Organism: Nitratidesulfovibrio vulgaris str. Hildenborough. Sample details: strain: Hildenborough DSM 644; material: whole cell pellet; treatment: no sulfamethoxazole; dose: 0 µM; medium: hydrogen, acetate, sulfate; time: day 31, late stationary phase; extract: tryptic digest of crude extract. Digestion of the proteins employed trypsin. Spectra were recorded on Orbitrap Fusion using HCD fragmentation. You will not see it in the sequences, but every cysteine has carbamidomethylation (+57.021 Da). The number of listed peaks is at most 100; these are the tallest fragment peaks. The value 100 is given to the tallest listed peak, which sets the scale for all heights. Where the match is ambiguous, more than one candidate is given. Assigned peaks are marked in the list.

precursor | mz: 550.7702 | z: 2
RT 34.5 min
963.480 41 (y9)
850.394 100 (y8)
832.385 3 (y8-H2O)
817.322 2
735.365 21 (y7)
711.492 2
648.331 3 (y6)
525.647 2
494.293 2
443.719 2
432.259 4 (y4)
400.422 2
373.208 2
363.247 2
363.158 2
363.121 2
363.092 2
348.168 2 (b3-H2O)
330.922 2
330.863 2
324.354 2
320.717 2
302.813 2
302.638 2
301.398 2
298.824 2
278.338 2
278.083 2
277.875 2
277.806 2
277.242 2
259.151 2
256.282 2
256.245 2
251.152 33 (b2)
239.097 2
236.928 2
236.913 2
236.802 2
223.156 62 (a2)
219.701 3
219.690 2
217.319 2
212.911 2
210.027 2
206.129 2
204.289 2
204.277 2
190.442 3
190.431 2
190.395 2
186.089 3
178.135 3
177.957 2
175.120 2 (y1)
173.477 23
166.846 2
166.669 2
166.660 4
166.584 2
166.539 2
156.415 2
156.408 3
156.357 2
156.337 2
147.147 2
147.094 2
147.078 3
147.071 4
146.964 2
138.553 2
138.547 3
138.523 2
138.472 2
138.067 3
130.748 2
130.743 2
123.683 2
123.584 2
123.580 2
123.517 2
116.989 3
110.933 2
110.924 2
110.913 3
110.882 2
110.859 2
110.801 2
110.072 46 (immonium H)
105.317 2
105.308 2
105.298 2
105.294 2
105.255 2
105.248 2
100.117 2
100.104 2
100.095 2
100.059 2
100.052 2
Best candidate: HIDSSELGSR, 0.99
Modified residues: none
Chemical formula: C44H73N15O18
Calculated monoisotopic mass: 1099.5258 Da
Protein match: Phosphate acetyltransferase (pta, Q726S7)
Location: 355-364
Taxon: Nitratidesulfovibrio vulgaris
Precursor neutral mass: 1099.526 Da
Residues the ladder does not order: S5-E6, L7-S9